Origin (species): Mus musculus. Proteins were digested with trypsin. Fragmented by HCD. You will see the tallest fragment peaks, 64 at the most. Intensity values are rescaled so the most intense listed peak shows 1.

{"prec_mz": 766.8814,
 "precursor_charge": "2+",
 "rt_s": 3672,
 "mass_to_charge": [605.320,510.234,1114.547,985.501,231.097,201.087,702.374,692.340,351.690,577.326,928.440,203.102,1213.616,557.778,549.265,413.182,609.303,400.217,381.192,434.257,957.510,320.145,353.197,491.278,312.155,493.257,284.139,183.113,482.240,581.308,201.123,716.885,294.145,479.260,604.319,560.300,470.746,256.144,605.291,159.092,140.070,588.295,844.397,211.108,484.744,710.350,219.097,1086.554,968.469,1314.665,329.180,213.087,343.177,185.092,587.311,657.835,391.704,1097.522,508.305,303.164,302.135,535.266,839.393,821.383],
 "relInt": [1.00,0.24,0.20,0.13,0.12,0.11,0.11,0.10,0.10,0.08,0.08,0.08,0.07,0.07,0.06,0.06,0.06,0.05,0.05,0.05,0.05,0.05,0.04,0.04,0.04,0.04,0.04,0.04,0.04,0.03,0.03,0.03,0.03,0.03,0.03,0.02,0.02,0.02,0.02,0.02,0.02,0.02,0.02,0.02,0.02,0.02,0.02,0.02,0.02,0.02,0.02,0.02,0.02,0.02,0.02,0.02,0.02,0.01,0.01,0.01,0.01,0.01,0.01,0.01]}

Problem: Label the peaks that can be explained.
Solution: 219.097 [y2 +EA]; 320.145 [y3 +T]; 928.440 [y8]; 434.257 [b1 +(tmtpro)-E]; 491.278 [b2 +G]; 605.320 [b3 +N]; 702.374 [b4 +P]; 985.501 [b6 +PW]; 1114.547 [b7 +E]; 1213.616 [b8 +V]; 1314.665 [b9 +T]; 201.087 [y2-H2O]; 302.135 [y3-H2O]; 587.311 [b3-H2O]; 588.295 [b3-NH3]; 1097.522 [b7-NH3]; 577.326 [a3]; 957.510 [a6]; 1086.554 [a7]; 183.113 [int VT-H2O]; 201.123 [int VT]; 203.102 [int TE-CO]; 213.087 [int TE-H2O]; 231.097 [int TE]; 256.144 [int PW-CO]; 284.139 [int PW]; 381.192 [int PPW]; 413.182 [int PWE]; 510.234 [int PPWE]; 609.303 [int PPWEV]; 710.350 [int PPWEVT]; 159.092 [Imm-W]

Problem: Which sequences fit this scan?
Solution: (tmtpro)-EGNPPWEVTEA
Est. probability: 99%